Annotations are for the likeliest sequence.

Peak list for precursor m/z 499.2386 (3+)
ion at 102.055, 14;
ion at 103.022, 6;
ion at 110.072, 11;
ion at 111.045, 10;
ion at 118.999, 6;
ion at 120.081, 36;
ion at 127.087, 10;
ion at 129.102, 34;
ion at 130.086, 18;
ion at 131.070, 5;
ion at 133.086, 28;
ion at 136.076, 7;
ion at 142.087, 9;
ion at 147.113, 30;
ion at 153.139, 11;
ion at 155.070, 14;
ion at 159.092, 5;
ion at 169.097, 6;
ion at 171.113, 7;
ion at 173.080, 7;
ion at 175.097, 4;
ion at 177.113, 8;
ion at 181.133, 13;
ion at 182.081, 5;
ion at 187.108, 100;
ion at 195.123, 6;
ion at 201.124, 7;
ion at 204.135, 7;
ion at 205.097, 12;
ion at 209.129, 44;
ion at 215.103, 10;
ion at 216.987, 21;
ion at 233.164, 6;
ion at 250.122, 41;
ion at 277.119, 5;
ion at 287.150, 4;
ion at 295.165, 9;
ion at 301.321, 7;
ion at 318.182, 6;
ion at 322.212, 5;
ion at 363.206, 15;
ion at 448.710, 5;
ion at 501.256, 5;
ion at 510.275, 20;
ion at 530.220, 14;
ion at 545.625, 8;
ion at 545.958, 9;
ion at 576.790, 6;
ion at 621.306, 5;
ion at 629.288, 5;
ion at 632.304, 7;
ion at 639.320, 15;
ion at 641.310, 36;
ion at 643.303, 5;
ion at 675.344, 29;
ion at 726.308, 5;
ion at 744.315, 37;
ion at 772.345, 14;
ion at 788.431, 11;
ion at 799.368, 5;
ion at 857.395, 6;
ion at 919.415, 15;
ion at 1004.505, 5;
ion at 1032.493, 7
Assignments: 102.055 is imm. E | 120.081 is imm. F | 129.102 is y1-H2O | 130.086 is y1-NH3 | 147.113 is y1 | 187.108 is a2 | 215.103 is b2 | 250.122 is y2 | 277.119 is internal-EF | 363.206 is y3 | 510.275 is y4 | 530.220 is internal-ERED | 576.790 is y9²⁺ | 621.306 is y5-H2O | 629.288 is b5 | 632.304 is y10-H2O²⁺ | 639.320 is y5 | 641.310 is y10²⁺ | 726.308 is b6-H2O | 744.315 is b6 | 857.395 is b7
Rank 1: DVEREDIEFICK [probable]
Modified residues: none; Monoisotopic mass: 1494.7024 Da; Matched intensity: 52%; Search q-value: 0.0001; Order not fixed by the main ion series: D1-V2, R4-E5

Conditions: Organism(s): Mus musculus. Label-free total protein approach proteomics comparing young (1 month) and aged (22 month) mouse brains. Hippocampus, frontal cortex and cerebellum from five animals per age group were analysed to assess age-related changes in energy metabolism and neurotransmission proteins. Experimental condition: strain: C57BL/10J; extract: SDS lysate, MED FASP LysC and trypsin digest. Digestion of the proteins employed trypsin. MS/MS on Q Exactive HF, fragmentation by HCD.